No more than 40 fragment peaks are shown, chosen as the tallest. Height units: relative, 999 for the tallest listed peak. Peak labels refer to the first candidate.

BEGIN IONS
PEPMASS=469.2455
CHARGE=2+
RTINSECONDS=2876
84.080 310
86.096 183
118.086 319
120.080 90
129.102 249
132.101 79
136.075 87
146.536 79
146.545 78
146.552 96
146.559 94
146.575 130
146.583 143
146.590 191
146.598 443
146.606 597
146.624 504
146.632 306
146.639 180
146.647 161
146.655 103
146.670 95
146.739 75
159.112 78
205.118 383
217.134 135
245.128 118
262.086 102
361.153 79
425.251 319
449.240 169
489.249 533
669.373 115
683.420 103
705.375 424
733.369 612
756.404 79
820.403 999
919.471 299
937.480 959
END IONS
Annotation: 84.080 [immonium K-NH3] | 118.086 [y1] | 120.080 [immonium F] | 205.118 [y2] | 245.128 [b5 2+] | 262.086 [internal-GGM[+15.9949]] | 361.153 [internal-VGGM[+15.9949]] | 425.251 [b5-CH4SO] | 449.240 [y4] | 489.249 [b5] | 669.373 [b7-CH4SO] | 705.375 [a7] | 733.369 [b7] | 756.404 [b8-CH4SO] | 820.403 [b8] | 937.480 [prec]
Shortlist:
  KVGGM[+15.9949]PFSV - 0.90
Calculated monoisotopic mass: 936.4739 Da | Mass error: +2.7 ppm | Cleavages seen: 3 of 8 | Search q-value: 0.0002 | Protein: Ankyrin repeat domain-containing protein 17 (ANKRD17, O75179) | Location: 2527-2535 | Species: Homo sapiens | Neutral mass: 936.476 Da | Order not fixed by the main ion series: K1-M5, P6-F7

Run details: Source species: Homo sapiens. Protease: none. Acquired on Orbitrap Fusion.